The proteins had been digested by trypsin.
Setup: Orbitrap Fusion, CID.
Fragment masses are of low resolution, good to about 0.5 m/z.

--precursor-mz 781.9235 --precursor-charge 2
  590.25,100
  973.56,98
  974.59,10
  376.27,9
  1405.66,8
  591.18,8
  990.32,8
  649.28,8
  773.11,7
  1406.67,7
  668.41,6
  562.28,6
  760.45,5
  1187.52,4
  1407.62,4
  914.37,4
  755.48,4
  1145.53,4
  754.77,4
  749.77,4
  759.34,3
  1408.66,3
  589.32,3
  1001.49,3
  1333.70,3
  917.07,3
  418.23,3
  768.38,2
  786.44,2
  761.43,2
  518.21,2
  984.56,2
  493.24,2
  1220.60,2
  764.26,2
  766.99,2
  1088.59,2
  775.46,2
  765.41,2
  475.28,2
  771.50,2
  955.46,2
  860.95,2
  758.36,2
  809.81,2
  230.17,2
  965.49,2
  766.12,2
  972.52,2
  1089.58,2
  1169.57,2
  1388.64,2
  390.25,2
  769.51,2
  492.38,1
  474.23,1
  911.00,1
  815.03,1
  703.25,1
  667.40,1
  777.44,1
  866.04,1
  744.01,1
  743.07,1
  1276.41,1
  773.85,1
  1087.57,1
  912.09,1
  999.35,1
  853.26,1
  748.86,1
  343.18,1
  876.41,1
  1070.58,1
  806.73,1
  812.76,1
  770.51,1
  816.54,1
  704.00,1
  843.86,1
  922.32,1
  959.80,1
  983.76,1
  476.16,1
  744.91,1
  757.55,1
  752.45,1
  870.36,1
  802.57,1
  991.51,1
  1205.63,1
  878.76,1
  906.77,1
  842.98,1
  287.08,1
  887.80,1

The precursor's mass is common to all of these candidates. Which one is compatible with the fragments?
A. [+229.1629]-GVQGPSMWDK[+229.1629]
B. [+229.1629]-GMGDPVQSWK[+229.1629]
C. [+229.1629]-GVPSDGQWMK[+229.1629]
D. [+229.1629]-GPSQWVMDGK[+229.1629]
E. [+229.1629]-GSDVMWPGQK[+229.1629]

B, which is [+229.1629]-GMGDPVQSWK[+229.1629].

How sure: very strong
Identified fragments:
376.27,y1
418.23,b2
475.28,b3
590.25,b4
591.18,b4 M+1
649.28,y3
759.34,y4-H2O
760.45,y4-NH3
761.43,y4-NH3 M+1
768.38,b6-H2O
769.51,b6-H2O M+1
773.11,precursor-H2O++
786.44,b6
914.37,b7
973.56,y6
974.59,y6 M+1
984.56,b8-NH3
1001.49,b8
1088.59,y7
1089.58,y7 M+1
1145.53,y8
1187.52,b9